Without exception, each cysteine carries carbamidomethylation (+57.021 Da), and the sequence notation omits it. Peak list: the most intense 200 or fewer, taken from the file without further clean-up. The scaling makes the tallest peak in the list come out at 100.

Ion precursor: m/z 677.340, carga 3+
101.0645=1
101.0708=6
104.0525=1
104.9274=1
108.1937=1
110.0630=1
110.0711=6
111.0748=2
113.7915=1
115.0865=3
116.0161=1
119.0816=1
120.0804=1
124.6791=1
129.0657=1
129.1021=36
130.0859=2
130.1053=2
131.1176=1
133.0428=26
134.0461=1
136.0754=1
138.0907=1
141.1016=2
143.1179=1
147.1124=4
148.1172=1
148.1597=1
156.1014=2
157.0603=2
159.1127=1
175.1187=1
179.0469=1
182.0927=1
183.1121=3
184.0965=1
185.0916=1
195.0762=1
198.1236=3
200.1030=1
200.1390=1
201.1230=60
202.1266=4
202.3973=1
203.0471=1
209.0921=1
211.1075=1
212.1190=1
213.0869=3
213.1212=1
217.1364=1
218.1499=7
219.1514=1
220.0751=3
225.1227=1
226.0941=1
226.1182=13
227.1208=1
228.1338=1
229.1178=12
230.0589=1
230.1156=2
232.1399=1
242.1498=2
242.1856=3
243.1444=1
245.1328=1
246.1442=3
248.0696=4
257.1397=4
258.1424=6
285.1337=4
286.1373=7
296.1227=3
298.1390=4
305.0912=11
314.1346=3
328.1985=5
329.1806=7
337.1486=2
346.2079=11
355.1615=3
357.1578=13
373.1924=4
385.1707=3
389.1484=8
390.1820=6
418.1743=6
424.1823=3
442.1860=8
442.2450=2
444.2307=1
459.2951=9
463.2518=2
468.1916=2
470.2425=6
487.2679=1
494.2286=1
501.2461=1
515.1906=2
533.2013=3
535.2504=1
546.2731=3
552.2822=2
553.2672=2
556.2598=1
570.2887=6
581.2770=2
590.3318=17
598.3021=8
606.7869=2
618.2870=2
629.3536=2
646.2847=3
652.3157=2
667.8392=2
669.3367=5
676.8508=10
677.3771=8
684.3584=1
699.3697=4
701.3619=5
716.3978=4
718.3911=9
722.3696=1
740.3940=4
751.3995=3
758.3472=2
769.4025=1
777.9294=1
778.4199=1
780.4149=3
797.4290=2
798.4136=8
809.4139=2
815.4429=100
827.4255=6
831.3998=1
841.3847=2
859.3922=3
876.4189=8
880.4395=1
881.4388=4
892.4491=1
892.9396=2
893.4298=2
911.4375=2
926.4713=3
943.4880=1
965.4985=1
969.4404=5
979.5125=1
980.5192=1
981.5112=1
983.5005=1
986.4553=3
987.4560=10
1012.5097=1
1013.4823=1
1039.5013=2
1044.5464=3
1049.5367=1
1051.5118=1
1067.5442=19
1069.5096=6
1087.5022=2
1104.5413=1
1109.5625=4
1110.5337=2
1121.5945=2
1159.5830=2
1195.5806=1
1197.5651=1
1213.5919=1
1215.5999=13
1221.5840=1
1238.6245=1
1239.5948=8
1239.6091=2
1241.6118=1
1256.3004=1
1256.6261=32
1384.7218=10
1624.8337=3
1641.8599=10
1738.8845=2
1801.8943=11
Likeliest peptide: DLCSGLKPDTQPQMIQAK [almost certain, 99%]
Modified residues: only the fixed ones | Elemental formula: C85H144N24O29S2 | Theoretical neutral mass: 2028.9972 Da | Residues the ladder does not order: D1-L2, S4-G5
Identified fragments:
- y2-NH3^2+, 101.0645
- immonium Q, 101.0708
- immonium M, 104.0525
- y1-H2O, 129.1021
- y1-NH3, 130.0859
- y1-H2O M+1, 130.1053
- immonium C(cam), 133.0428
- immonium C(cam) M+1, 134.0461
- y1, 147.1124
- y1 M+1, 148.1172
- int(PD-CO), 185.0916
- int(QP-CO), 198.1236
- int(QA), 200.1030
- y2-H2O, 200.1390
- a2, 201.1230
- a2 M+1, 202.1266
- b2-H2O, 211.1075
- int(PD), 213.0869
- int(MI-CO), 217.1364
- y2, 218.1499
- y2 M+1, 219.1514
- int(CS-CO), 220.0751
- int(QP), 226.1182
- int(QP) M+1, 227.1208
- b2, 229.1178
- int(CS-H2O), 230.0589
- int(IQ), 242.1498
- int(LK), 242.1856
- int(MI), 245.1328
- int(CS), 248.0696
- int(SGL), 258.1424
- int(PDT-H2O), 296.1227
- int(CSG), 305.0912
- int(PDT), 314.1346
- y3-H2O, 328.1985
- y3-NH3, 329.1806
- y3, 346.2079
- int(PQM), 357.1578
- int(QMI), 373.1924
- b3, 389.1484
- int(LCSG), 418.1743
- y4, 459.2951
- int(PQMI), 470.2425
- int(QMIQ), 501.2461
- b5-H2O, 515.1906
- b5, 533.2013
- b10-H2O^2+, 535.2504
- y5, 590.3318
- int(PQMIQ), 598.3021
- a6, 618.2870
- b6, 646.2847
- int(PQMIQA), 669.3367
- y12-NH3^2+, 684.3584
- y6-NH3, 701.3619
- y6, 718.3911
- y14-NH3^2+, 769.4025
- y7-NH3, 798.4136
- y7, 815.4429
- y16-H2O^2+, 892.4491
- y16-NH3^2+, 892.9396
- y8-NH3, 926.4713
- b9-NH3, 969.4404
- b9, 986.4553
- y9, 1044.5464
- b10, 1087.5022
- y10, 1159.5830
- b11-H2O, 1197.5651
- y11-H2O, 1238.6245
- y11-NH3, 1239.5948
- y11, 1256.6261
- y12, 1384.7218
- y15-NH3, 1624.8337
- y15, 1641.8599
- y16, 1801.8943

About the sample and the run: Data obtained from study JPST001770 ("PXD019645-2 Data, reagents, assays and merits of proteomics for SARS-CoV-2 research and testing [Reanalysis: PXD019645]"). The protease here was trypsin. Acquisition instrument: Orbitrap Fusion Lumos.